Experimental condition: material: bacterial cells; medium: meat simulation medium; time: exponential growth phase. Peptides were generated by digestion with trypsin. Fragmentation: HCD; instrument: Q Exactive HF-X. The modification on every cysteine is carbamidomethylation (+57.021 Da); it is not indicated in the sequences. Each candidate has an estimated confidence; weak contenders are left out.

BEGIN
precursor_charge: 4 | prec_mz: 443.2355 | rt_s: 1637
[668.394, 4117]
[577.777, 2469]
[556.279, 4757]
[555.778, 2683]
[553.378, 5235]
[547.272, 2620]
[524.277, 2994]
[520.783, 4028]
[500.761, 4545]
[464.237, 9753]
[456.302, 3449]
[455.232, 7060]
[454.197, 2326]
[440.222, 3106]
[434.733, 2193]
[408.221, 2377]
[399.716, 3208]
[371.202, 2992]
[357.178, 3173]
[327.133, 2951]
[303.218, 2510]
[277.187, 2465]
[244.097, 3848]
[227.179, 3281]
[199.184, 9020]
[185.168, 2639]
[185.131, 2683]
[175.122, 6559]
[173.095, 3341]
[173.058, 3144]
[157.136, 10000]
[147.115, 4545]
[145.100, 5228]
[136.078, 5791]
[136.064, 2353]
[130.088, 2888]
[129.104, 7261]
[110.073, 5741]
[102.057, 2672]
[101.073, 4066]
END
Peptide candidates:
  IIDGATAQNAM[Oxidation]N[Deamidated]HIKR 90%
Modified residues: oxidation on M11 and deamidation on N12 | Elemental formula: C73H124N24O25S | Mass error: +13.5 ppm | Bond coverage: 7 of 15 | Precursor neutral mass: 1768.913 Da | Residues whose order the peaks leave open: D3-Q8, N9-A10, H13-I14
Fragment annotation:
a2	199.184
y1	175.122
H immonium	110.073
y9-NH3++	556.279
y8++	500.761
y5	668.394
Q immonium	101.073
int(DGA)	244.097
b2	227.179
y2	303.218
y4++	277.187
y6++	408.221